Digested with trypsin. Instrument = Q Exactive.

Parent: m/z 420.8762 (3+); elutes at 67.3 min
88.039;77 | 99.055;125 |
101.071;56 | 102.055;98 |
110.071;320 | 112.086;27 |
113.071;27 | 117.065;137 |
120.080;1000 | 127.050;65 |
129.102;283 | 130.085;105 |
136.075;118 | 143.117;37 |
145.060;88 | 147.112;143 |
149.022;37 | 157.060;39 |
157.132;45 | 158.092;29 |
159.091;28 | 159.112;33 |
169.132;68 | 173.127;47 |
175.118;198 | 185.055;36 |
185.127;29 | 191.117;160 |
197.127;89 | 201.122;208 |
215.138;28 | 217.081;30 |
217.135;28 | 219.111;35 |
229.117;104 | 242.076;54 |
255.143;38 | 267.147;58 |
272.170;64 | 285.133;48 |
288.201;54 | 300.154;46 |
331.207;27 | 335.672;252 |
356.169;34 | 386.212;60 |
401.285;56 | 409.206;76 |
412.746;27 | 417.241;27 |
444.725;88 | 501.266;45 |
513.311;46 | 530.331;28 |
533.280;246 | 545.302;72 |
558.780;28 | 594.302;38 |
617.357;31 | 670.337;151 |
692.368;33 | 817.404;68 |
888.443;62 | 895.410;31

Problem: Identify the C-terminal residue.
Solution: That is arginine (R).

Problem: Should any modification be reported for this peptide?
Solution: No, none.

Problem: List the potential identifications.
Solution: GSDIAFHFNPR, probability 0.99

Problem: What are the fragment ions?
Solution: 120.080 -> F immonium | 110.071 -> H immonium | 335.672 -> y5(2+) | 533.280 -> y4 | 201.122 -> internal-DI-28 | 175.118 -> y1 | 191.117 -> internal-AF-28 | 670.337 -> y5 | 117.065 -> a2 | 229.117 -> internal-DI | 444.725 -> y7(2+) | 145.060 -> b2 | 88.039 -> D immonium | 409.206 -> y6(2+) | 817.404 -> y6 | 127.050 -> b2-18 | 272.170 -> y2 | 888.443 -> y7 | 386.212 -> y3 | 242.076 -> b3-18 | 285.133 -> internal-FH | 300.154 -> internal-DIA | 157.132 -> internal-IA-28 | 501.266 -> y8(2+) | 255.143 -> y2-17 | 219.111 -> internal-AF | 356.169 -> internal-AFH | 158.092 -> y1-17 | 185.127 -> internal-IA | 558.780 -> y9(2+) | 112.086 -> R-17 immonium

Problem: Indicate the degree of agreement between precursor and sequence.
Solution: The calculated m/z comes out at 420.8755, for an error of +1.6 ppm.

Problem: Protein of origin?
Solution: Galectin (LOC115597236, A0A671TPT3), residues 184 to 194.

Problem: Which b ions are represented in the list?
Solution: b2.

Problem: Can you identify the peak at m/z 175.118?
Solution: Peak m/z 175.118 -> y1: the last residue (R), charge 1+.